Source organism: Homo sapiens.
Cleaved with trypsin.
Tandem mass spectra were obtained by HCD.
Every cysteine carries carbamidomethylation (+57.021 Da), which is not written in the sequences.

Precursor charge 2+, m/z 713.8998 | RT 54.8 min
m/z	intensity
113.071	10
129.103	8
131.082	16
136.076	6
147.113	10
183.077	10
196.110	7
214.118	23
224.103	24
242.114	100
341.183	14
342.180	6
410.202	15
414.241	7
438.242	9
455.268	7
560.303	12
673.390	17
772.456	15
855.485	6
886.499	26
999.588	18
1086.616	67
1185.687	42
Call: [Acetyl]-AQVSLNVLNDLAK [almost certain, 99%]
PTMs: acetylation on the N-terminus | Chemical formula: C62H107N17O21 | Monoisotopic mass: 1425.7827 Da | Precursor mass error: +1.6 ppm | Intensity explained: 82% | Backbone bonds with an ion: 8 of 12 | From protein: Utrophin (UTRN, P46939) | Protein positions: 930-942 | Precursor neutral mass: 1425.785 Da
Fragment matches:
y1-H2O: 129.103
y1: 147.113
a2: 214.118
b2-H2O: 224.103
b2: 242.114
b3: 341.183
b4-H2O: 410.202
y5: 560.303
y6: 673.390
y7: 772.456
y8: 886.499
y9: 999.588
y10: 1086.616
y11: 1185.687